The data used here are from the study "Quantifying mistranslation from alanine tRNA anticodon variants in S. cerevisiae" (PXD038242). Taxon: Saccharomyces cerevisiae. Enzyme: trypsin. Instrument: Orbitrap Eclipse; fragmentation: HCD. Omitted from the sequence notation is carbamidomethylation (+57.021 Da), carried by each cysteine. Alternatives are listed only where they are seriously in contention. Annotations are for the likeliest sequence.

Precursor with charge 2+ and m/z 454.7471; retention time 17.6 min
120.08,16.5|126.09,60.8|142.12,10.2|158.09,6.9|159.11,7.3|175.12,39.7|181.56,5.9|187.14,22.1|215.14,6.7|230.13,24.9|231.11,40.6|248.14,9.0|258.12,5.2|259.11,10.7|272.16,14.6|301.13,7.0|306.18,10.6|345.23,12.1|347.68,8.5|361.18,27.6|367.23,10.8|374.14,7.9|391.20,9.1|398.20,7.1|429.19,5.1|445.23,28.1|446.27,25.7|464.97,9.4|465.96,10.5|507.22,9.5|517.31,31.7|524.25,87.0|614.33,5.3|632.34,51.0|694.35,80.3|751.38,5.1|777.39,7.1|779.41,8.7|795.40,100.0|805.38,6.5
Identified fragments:
K(ac)-NH3 immonium	126.09
y1-NH3	158.09
y1	175.12
a2	187.14
b2	215.14
int TK(+42.01)	272.16
y5++	347.68
y3	361.18
b3-H2O	367.23
int K(+42.01)YG	391.20
y6++	398.20
y4-NH3	507.22
y4	524.25
y5	694.35
y6-H2O	777.39
y6	795.40
Likeliest peptide: ITK(+42.01)YGER
Confidence in the match: firm, 99%
Runners-up: -
Chemical formula: C40H65N11O13
Calculated mass: 907.4763 Da
Explained intensity: 58%
Cleavages seen: 5 of 6
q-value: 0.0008
Organism: Saccharomyces cerevisiae
Precursor neutral mass: 907.480 Da